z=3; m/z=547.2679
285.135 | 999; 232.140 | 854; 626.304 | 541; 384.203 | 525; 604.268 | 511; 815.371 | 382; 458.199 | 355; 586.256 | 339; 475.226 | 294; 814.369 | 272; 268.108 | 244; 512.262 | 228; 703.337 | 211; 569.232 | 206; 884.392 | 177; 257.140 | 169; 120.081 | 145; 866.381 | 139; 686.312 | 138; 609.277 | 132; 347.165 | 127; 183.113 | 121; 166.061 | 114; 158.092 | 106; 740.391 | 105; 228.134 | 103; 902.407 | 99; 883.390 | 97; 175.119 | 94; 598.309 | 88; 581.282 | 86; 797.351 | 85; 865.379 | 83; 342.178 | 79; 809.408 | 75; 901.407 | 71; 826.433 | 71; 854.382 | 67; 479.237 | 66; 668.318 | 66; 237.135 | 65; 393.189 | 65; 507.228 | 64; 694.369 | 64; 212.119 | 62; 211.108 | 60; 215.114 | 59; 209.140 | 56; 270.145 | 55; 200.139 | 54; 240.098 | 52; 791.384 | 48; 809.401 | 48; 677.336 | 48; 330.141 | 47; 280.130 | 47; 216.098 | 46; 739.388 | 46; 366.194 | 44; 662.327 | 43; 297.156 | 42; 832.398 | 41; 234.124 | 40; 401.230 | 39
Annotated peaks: y1 175.119, y2 232.140, y3 347.165, y4 475.226, y5 604.268, y6 703.337, y7 814.369, y8 901.407, b2 285.135, b3 384.203, b4 512.262, b5 626.304, b6 739.388, y1-NH3 158.092, y2-NH3 215.114, y3-NH3 330.141, y4-NH3 458.199, y5-H2O 586.256, y6-NH3 686.312, y8-H2O 883.390, b3-H2O 366.194, b5-NH3 609.277, b7-NH3 809.401, a2 257.140, a5 598.309, int(Q[Ammonia-loss]V-CO) 183.113, int(VQ-CO) 200.139, int(HV-CO) 209.140, int(Q[Ammonia-loss]V) 211.108, int(VQ) 228.134, int(HV) 237.135, int(VQN) 342.178, int(HVQN) 479.237, F immonium 120.081
Best match: FHVQNLSQ[Ammonia-loss]VEQDGR (likely, 70%)

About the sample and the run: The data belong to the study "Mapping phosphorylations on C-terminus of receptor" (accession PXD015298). Recorded for this sample: organism: Spodoptera frugiperda; extract: in-gel tryptic digest. The digest was prepared with trypsin. Note that the instrument was Q Exactive HF. Multiply charged fragments may be listed at their singly charged m/z, since the data were charge-deconvoluted.